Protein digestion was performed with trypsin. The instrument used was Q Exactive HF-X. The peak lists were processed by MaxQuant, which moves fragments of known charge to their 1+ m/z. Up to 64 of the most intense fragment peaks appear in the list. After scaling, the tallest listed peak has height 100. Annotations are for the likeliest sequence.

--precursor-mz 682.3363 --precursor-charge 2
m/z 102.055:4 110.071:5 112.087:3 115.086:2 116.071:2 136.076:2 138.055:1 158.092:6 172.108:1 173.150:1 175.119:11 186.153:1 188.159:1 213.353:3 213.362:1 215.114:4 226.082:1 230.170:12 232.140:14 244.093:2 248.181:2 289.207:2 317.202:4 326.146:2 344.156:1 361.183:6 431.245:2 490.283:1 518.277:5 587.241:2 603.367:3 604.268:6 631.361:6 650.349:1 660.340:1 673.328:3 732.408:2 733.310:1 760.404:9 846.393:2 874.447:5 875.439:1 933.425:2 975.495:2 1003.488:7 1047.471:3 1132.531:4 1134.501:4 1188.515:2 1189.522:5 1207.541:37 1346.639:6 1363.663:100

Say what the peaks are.
Imm-E (102.055) | Imm-R-NH3 (112.087) | y1-NH3+ (158.092) | y1+ (175.119) | y2-NH3+ (215.114) | tag ion (230.170) | y2+ (232.140) | a1+ (289.207) | b1+ (317.202) | y3-NH3+ (344.156) | y3+ (361.183) | b2+ (431.245) | a3+ (490.283) | b3+ (518.277) | y5-NH3+ (587.241) | a4+ (603.367) | y5+ (604.268) | b4+ (631.361) | parent-H2O++ (673.328) | a5+ (732.408) | y6+ (733.310) | b5+ (760.404) | y7+ (846.393) | b6+ (874.447) | y8+ (933.425) | a7+ (975.495) | b7+ (1003.488) | y9+ (1047.471) | b8+ (1132.531) | parent+ (1363.663)

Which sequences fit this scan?
[TMT6plex]-SNSLENEEGR [near certain, 99%]

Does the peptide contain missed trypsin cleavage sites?
Missed cleavages: none.

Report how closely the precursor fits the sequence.
Compared with the calculated m/z (682.3362), the error amounts to +0.2 ppm.

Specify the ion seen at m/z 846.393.
m/z 846.393: y7+, the last 7 residues (LENEEGR), charge 1+.

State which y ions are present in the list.
y1, y2, y3, y5, y6, y7, y8 and y9.